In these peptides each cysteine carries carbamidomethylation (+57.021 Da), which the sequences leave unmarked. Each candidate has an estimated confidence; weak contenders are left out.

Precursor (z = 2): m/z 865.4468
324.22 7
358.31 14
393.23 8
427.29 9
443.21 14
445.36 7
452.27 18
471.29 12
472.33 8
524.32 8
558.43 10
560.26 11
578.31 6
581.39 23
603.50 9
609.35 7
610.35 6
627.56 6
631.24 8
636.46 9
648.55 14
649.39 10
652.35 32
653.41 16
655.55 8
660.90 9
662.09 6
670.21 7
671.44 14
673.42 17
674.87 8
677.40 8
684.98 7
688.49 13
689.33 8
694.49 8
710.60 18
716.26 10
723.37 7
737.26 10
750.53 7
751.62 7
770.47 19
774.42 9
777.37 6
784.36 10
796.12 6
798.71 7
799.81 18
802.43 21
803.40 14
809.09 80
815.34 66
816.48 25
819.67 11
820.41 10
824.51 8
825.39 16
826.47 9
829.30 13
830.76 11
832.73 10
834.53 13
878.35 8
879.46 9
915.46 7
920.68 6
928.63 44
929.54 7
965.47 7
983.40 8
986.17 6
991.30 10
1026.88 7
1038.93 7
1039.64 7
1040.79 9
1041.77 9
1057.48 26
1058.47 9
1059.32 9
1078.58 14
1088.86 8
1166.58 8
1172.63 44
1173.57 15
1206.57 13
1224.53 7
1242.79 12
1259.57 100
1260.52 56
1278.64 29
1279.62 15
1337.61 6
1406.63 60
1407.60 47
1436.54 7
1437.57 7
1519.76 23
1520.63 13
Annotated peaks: [(393.23, "y_3 +VFK"), (524.32, "y_4 +M"), (581.39, "y_5 +G"), (652.35, "y_6 +A"), (815.34, "y_7 +Y"), (928.63, "y_8 +I"), (1057.48, "y_9 +E"), (1172.63, "y_10 +D"), (1259.57, "y_11 +S"), (1406.63, "y_12 +F"), (1519.76, "y_13 +L"), (809.09, "y_14²⁺ +P"), (324.22, "b_3 +LPL"), (471.29, "b_4 +F"), (558.43, "b_5 +S"), (673.42, "b_6 +D"), (802.43, "b_7 +E"), (915.46, "b_8 +I"), (1078.58, "b_9 +Y"), (1206.57, "b_11 +AG"), (1337.61, "b_12 +M"), (1436.54, "b_13 +V"), (1039.64, "y_9-H2O"), (784.36, "b_7-H2O"), (443.21, "a_4"), (653.41, "y_6+i"), (803.40, "b_7+i"), (816.48, "y_7+i"), (929.54, "y_8+i"), (1058.47, "y_9+i"), (1173.57, "y_10+i"), (1260.52, "y_11+i"), (1407.60, "y_12+i"), (1437.57, "b_13+i"), (1520.63, "y_13+i")]
Peptide: LPLFSDEIYAGMVFK
Assignment confidence: almost certain, 99%
Runners-up: -
Error: -0.4 ppm; Intensity explained: 58%; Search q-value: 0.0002; Precursor neutral mass: 1728.879 Da

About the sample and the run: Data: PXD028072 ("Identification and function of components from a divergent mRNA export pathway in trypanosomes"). Source species: Trypanosoma cruzi Dm28c. Sample details: strain: Dm28c; genotype: wild type. Digestion enzyme: trypsin. For these measurements the instrument was LTQ Orbitrap XL ETD. Fragment masses are of low resolution, good to about 0.5 m/z.